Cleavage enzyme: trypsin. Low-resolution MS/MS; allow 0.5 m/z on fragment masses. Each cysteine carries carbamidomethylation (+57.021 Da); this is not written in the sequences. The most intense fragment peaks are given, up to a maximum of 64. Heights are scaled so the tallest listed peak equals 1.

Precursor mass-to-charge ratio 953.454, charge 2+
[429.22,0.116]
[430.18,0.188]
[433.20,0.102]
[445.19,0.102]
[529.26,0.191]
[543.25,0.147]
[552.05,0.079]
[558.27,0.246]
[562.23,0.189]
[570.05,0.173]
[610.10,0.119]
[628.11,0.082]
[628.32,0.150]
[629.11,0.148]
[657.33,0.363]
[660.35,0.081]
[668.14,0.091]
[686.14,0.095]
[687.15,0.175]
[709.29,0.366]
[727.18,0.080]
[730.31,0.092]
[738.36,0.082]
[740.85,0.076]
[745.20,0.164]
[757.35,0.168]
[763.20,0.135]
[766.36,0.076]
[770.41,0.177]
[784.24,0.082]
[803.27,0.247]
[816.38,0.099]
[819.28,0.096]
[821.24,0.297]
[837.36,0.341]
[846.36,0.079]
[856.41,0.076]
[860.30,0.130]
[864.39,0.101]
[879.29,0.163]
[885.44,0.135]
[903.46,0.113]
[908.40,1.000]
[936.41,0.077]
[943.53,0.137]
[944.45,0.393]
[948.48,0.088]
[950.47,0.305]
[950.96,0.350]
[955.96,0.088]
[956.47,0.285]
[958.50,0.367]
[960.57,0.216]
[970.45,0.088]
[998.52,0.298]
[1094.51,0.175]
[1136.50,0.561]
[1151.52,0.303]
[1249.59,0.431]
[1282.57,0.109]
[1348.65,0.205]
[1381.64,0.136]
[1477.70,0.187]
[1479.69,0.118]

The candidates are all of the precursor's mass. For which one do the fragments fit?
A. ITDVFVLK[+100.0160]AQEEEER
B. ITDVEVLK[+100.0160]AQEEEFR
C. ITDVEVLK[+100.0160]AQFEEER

Candidate C.

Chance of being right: 0.90
Fragment assignments: {"433.20": "y3", "562.23": "y4", "709.29": "y5", "837.36": "y6", "908.40": "y7", "1136.50": "y8", "1249.59": "y9", "1348.65": "y10", "1477.70": "y11", "846.36": "y13^2", "429.22": "b4", "558.27": "b5", "657.33": "b6", "770.41": "b7", "998.52": "b8", "944.45": "p-18^2"}